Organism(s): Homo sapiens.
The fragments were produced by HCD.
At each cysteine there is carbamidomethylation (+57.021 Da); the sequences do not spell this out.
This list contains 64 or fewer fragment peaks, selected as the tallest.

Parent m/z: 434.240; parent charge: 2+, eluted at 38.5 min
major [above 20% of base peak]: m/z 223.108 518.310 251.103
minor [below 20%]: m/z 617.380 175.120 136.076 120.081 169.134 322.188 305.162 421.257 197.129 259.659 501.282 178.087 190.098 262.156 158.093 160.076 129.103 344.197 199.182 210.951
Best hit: SYVPVFR
Probability correct: 0.99
Runners-up: -
Explained intensity: 94%
Cleavages seen: 5 of 6
Protein match: UDP-glucuronosyltransferase 3A2 (UGT3A2, Q3SY77)
Residues: 182-188
Organism: Homo sapiens
Neutral mass: 866.465 Da
Identified fragments:
mz,ion
120.081,F immonium
136.076,Y immonium
158.093,y1-NH3
169.134,internal-VP-CO
175.120,y1
197.129,internal-VP
223.108,a2
251.103,b2
259.659,y4++
305.162,y2-NH3
322.188,y2
344.197,internal-PVF
421.257,y3
501.282,y4-NH3
518.310,y4
617.380,y5